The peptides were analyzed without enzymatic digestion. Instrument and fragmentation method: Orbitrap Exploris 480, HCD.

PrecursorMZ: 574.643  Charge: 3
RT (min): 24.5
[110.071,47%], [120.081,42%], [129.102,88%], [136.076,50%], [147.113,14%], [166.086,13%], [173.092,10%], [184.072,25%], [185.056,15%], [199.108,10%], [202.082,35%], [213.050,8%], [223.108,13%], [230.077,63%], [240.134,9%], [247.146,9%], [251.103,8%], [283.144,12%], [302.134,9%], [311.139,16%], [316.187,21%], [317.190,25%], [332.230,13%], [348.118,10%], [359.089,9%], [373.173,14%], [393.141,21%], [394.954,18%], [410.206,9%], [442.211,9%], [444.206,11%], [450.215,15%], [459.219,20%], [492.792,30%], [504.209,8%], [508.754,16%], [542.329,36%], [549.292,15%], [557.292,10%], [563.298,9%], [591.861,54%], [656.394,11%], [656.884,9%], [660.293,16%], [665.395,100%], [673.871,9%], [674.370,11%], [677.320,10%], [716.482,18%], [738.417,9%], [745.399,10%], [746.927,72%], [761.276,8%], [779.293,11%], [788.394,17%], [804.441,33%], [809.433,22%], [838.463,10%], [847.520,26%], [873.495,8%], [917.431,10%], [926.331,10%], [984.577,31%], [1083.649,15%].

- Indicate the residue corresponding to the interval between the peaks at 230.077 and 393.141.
  The separation is 163.064, consistent with tyrosine (Y) at residue mass 163.063.

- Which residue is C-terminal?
  It is lysine (K).

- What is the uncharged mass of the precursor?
  (m/z − 1.00728) × 3 = 1720.907 Da.

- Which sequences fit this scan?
  #1 NDYFVVHMKQKGKK (99%)

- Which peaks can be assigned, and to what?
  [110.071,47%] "imm H", [120.081,42%] "imm F", [129.102,88%] "y1-18", [136.076,50%] "imm Y", [147.113,14%] "y1", [166.086,13%] "n/a", [173.092,10%] "n/a", [184.072,25%] "n/a", [185.056,15%] "n/a", [199.108,10%] "n/a", [202.082,35%] "a2", [213.050,8%] "b2-17", [223.108,13%] "n/a", [230.077,63%] "b2", [240.134,9%] "n/a", [247.146,9%] "int. FV", [251.103,8%] "n/a", [283.144,12%] "int. YF-28", [302.134,9%] "n/a", [311.139,16%] "int. YF", [316.187,21%] "n/a", [317.190,25%] "n/a", [332.230,13%] "y3", [348.118,10%] "n/a", [359.089,9%] "n/a", [373.173,14%] "n/a", [393.141,21%] "b3", [394.954,18%] "n/a", [410.206,9%] "int. YFV", [442.211,9%] "n/a", [444.206,11%] "n/a", [450.215,15%] "n/a", [459.219,20%] "n/a", [492.792,30%] "y8^2", [504.209,8%] "n/a", [508.754,16%] "n/a", [542.329,36%] "y9^2", [549.292,15%] "n/a", [557.292,10%] "n/a", [563.298,9%] "n/a", [591.861,54%] "y10^2", [656.394,11%] "n/a", [656.884,9%] "y11-17^2", [660.293,16%] "n/a", [665.395,100%] "y11^2", [673.871,9%] "n/a", [674.370,11%] "n/a", [677.320,10%] "n/a", [716.482,18%] "y6", [738.417,9%] "y12-17^2", [745.399,10%] "n/a", [746.927,72%] "y12^2", [761.276,8%] "n/a", [779.293,11%] "n/a", [788.394,17%] "n/a", [804.441,33%] "y13^2", [809.433,22%] "n/a", [838.463,10%] "n/a", [847.520,26%] "y7", [873.495,8%] "n/a", [917.431,10%] "n/a", [926.331,10%] "n/a", [984.577,31%] "y8", [1083.649,15%] "y9".